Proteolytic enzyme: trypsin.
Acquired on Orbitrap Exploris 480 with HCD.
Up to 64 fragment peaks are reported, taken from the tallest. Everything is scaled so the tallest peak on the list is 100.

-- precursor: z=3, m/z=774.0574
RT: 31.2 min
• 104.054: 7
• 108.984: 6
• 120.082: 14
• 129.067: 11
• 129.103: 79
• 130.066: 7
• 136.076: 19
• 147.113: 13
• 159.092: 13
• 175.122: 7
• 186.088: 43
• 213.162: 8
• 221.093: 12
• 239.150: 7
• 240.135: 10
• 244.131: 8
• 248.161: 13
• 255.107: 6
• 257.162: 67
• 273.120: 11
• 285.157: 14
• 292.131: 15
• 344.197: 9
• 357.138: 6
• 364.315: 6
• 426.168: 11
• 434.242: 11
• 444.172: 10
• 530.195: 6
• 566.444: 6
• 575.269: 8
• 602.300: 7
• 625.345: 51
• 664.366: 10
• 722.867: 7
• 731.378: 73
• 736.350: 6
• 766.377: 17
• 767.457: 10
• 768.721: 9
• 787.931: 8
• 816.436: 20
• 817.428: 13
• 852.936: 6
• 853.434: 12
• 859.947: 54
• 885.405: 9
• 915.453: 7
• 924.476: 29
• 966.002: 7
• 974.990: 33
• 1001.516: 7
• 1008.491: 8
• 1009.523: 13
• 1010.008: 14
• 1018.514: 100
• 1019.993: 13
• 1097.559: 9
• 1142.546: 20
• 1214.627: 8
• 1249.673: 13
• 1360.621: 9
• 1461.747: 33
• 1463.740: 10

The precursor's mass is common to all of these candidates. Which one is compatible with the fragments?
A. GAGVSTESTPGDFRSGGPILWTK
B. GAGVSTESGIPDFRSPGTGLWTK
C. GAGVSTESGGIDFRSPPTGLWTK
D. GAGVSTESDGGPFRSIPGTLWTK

B - GAGVSTESGIPDFRSPGTGLWTK. A count of matched b and y ions gives 11 for A, 16 for B, 12 for C and 11 for D.

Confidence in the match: 0.90
Labelled peaks: {"y(19)²⁺": 1018.51, "y(1)-H2O": 129.10, "y(13)²⁺": 731.38, "a(4)": 257.16, "y(16)²⁺": 859.95, "y(11)²⁺": 625.35, "b(3)": 186.09, "y(18)²⁺": 974.99, "y(13)": 1461.75, "y(17)²⁺": 924.48, "y(15)²⁺": 816.44, "imm. F": 120.08, "b(4)": 285.16, "y(19)-NH3²⁺": 1010.01, "y(1)": 147.11, "y(11)": 1249.67, "y(2)": 248.16, "imm. W": 159.09, "y(3)": 434.24, "b(2)": 129.07, "y(6)-H2O²⁺": 344.20, "y(14)²⁺": 787.93, "internal GVS": 244.13, "y(18)-H2O²⁺": 966.00, "y(13)-NH3²⁺": 722.87, "y(17)-H2O²⁺": 915.45}